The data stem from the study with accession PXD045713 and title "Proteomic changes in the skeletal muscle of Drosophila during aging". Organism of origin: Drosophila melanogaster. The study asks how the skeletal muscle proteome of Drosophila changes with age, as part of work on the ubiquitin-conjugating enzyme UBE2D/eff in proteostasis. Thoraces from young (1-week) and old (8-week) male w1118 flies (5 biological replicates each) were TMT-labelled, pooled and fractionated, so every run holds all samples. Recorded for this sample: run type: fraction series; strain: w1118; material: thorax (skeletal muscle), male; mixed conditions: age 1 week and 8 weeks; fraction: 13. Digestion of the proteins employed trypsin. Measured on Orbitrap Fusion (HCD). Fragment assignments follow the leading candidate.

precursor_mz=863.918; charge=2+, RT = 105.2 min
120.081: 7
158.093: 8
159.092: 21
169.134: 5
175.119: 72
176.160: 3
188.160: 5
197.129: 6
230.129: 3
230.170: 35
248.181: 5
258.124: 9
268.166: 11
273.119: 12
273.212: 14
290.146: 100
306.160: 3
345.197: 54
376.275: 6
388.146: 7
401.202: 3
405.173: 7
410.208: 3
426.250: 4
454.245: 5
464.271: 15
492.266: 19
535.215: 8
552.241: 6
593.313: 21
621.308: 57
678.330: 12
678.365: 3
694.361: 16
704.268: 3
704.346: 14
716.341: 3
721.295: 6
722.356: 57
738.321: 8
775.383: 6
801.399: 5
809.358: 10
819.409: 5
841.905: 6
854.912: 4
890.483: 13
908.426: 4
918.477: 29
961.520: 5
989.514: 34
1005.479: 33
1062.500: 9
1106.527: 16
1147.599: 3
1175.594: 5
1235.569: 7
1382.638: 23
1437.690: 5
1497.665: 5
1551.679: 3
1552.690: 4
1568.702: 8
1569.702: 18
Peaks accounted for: 175.119 [y1 +R]; 290.146 [y2 +D]; 405.173 [y3 +D]; 552.241 [y4 +F]; 738.321 [y5 +W]; 809.358 [y6 +A]; 908.426 [y7 +V]; 1005.479 [y8 +P]; 1106.527 [y9 +T]; 1235.569 [y10 +E]; 1382.638 [y11 +F]; 345.197 [b1 +[TMT6plex]-D]; 492.266 [b2 +F]; 621.308 [b3 +E]; 722.356 [b4 +T]; 819.409 [b5 +P]; 918.477 [b6 +V]; 989.514 [b7 +A]; 1175.594 [b8 +W]; 1437.690 [b10 +FD]; 158.093 [y1-NH3]; 273.119 [y2-NH3]; 388.146 [y3-NH3]; 535.215 [y4-NH3]; 721.295 [y5-NH3]; 704.346 [b4-H2O]; 801.399 [b5-H2O]; 464.271 [a2]; 593.313 [a3]; 694.361 [a4]; 890.483 [a6]; 961.520 [a7]; 1147.599 [a8]; 854.912 [precursor-H2O^2]; 169.134 [int. PV-CO]; 197.129 [int. PV]; 230.129 [int. AW-CO]; 258.124 [int. AW]; 268.166 [int. PVA]; 454.245 [int. PVAW]; 716.341 [int. PVAWFD]; 120.081 [immonium F]; 159.092 [immonium W]; 230.170 [whole tag]
Sequence: [TMT6plex]-DFETPVAWFDDR (99%)
Calculated monoisotopic mass: 1725.8201 Da; Backbone bonds with an ion: 11 of 11; Protein match: Homogentisate 1,2-dioxygenase (Hgd, Q9VKJ0); Position in protein: 227-238; Organism: Drosophila melanogaster; Stretches of unproven order: none